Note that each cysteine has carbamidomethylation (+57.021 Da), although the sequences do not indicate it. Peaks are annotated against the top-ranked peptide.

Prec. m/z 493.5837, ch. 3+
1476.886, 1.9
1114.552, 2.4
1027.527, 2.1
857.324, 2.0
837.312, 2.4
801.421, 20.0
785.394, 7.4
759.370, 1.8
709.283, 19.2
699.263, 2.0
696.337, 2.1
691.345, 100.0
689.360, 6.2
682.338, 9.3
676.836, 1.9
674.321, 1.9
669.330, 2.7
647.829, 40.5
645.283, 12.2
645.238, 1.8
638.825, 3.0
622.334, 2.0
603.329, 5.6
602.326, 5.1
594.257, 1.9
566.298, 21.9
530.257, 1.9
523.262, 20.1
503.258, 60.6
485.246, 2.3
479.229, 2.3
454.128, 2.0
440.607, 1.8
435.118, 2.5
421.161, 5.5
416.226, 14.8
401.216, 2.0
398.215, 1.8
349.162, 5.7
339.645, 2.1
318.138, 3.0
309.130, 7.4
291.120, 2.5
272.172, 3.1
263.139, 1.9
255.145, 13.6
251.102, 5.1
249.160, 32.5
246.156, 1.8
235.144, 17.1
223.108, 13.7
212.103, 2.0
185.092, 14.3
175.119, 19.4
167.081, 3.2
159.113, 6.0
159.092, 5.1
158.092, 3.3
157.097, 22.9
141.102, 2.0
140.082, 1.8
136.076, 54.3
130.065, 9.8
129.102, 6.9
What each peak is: y1 +R (175.12); y7 (801.42); y7²⁺ (401.22); y10²⁺ +SSR (566.30); y11²⁺ +Y (647.83); y12²⁺ +S (691.35); b2 +PS (185.09); y1-NH3 (158.09); y9-NH3 (1027.53); y10-NH3 (1114.55); y11-H2O²⁺ (638.83); y12-H2O²⁺ (682.34); b2-H2O (167.08); a2 (157.10); internal-PN (212.10); internal-SY-CO (223.11); internal-SY (251.10); immonium Y (136.08)
Possible peptides: {"PSYSSRPNVNTTR": "90%"}
Mods: none; Formula: C61H99N21O22; Theoretical neutral mass: 1477.7274 Da; From protein: Nucleoporin POM152 (POM152, P39685); Organism: Saccharomyces cerevisiae; Neutral mass: 1477.729 Da; Stretches of unproven order: S4-R6, P7-T12

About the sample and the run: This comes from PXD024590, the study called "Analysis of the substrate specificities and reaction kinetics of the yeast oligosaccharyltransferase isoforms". The sample was taken from Saccharomyces cerevisiae. Sample details: strain: BY4742 derivative; material: purified oligosaccharyltransferase complex; genotype: OST3 complex only (ost6 deletion, OST3 overexpression, OST4-1D4 tag); extract: tryptic peptides, EndoH deglycosylated. The enzyme used for digestion was trypsin. Fragmentation by HCD; spectra measured on Q Exactive.